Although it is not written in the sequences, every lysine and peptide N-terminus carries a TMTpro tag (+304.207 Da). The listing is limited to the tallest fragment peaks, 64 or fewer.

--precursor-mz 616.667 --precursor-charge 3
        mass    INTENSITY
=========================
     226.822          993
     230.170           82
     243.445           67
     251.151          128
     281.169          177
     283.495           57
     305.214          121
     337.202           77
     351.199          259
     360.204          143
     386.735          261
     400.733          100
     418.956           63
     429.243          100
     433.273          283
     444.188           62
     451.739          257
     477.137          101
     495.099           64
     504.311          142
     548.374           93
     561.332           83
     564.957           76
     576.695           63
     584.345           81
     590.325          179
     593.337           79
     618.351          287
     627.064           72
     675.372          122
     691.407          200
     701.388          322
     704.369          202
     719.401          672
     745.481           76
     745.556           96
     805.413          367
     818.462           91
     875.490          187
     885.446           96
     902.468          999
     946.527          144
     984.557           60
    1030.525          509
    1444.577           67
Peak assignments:
590.325	y5
704.369	y6
805.413	y7
902.468	y8
451.739	y8(2+)
1030.525	y10
433.273	b1
504.311	b2
561.332	b3
618.351	b4
719.401	b5
818.462	b6
875.490	b7
946.527	b8
885.446	y8-NH3
701.388	b5-H2O
691.407	a5
305.214	tag ion
Rank 1: QAGGTVGAPTNSTINR - high
Bond coverage: 11 of 15
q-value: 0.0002
Taxon: Bdellovibrio bacteriovorus
Precursor neutral mass: 1846.979 Da
Residues whose order the peaks leave open: S12-R16

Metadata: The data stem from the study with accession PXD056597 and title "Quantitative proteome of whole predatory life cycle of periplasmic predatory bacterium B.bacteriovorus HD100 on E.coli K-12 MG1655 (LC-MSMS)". The sample was obtained from Bdellovibrio bacteriovorus HD100. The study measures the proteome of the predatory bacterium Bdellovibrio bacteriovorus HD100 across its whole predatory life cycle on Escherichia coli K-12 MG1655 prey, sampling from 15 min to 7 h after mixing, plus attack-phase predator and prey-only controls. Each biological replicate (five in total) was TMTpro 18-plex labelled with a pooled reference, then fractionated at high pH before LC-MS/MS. Digestion of the proteins employed trypsin. Mass spectrometer: Orbitrap Fusion Lumos.